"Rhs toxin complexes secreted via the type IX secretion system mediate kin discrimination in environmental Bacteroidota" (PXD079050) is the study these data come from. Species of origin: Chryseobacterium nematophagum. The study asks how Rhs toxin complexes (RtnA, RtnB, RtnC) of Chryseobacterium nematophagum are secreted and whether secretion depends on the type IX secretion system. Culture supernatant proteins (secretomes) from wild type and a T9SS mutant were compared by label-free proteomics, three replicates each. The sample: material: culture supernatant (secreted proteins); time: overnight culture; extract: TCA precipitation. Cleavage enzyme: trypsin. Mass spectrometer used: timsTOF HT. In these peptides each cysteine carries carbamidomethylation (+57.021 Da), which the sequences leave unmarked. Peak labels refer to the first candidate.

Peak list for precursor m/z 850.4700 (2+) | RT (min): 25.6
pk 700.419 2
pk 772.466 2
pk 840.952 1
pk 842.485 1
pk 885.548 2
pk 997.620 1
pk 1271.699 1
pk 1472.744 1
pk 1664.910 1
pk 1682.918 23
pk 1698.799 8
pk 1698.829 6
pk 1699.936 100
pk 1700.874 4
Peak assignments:
| m/z | ion |
|---|---|
| 772.466 | y7 |
| 885.548 | y8 |
| 1271.699 | y12 |
| 1699.936 | precursor |
First choice: QATKEAGEIAGLKVER - low, 60%; alternatively other - low, 40%
Observed mass: 1698.925 Da